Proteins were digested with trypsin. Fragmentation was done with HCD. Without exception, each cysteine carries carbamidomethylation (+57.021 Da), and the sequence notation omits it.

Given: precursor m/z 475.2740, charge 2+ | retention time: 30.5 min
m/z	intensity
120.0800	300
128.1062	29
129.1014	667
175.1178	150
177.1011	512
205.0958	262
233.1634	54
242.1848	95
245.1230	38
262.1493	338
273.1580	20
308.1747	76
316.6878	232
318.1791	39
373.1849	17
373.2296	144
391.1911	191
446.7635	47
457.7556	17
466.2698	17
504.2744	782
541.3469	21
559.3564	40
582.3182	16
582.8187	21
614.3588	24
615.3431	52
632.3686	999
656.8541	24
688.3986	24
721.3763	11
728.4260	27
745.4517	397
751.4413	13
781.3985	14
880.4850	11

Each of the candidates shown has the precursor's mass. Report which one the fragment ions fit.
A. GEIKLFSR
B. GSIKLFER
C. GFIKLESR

Answer: C

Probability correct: 0.99
Peaks accounted for: 175.12 y(1); 262.15 y(2); 391.19 y(3); 504.27 y(4); 632.37 y(5); 316.69 y(5)^2; 745.45 y(6); 373.23 y(6)^2; 446.76 y(7)^2; 205.10 b(2); 318.18 b(3); 559.36 b(5); 688.40 b(6); 245.12 y(2)-NH3; 373.18 y(3)-H2O; 614.36 y(5)-H2O; 615.34 y(5)-NH3; 308.17 y(5)-NH3^2; 728.43 y(6)-NH3; 541.35 b(5)-H2O; 177.10 a(2); 466.27 p-H2O^2; 242.18 internal IK; 120.08 immonium F